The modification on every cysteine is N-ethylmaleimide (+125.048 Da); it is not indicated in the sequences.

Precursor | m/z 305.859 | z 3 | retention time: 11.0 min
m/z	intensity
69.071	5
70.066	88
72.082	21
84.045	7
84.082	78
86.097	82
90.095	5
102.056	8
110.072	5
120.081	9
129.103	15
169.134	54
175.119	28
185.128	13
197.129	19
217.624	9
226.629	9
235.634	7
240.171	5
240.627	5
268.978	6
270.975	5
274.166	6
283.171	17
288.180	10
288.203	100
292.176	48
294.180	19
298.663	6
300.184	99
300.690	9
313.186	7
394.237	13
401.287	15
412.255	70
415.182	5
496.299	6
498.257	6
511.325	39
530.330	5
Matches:
1. KKEEILR - firm
Modified residues: none
Explained intensity: 48%
Bond coverage: 6 of 6
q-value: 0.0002
Precursor neutral mass: 914.555 Da
Order taken from the database: none
Annotated peaks:
ion	m/z
immonium E-H2O	84.045
immonium K-NH3	84.082
immonium L/I	86.097
immonium E	102.056
b2^2	129.103
y1	175.119
b2-NH3	240.171
y2	288.203
parent-NH3^3	300.184
y6^2	394.237
y3	401.287
b4-NH3	498.257
y4	530.330

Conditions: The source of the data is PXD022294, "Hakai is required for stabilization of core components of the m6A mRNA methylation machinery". Species: Drosophila melanogaster. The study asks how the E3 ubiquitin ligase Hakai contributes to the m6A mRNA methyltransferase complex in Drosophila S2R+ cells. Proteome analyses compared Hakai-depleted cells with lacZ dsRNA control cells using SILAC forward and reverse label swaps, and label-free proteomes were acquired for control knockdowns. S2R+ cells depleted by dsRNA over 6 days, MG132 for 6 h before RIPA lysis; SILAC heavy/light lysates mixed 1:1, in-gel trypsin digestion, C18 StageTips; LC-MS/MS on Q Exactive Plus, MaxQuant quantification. Sample details: strain: S2R+; material: cells; silac mix: Hakai knockdown (heavy) vs lacZ control knockdown (light), forward. Protein digestion was performed with trypsin. Instrument used: Q Exactive Plus. Fragmentation used: HCD.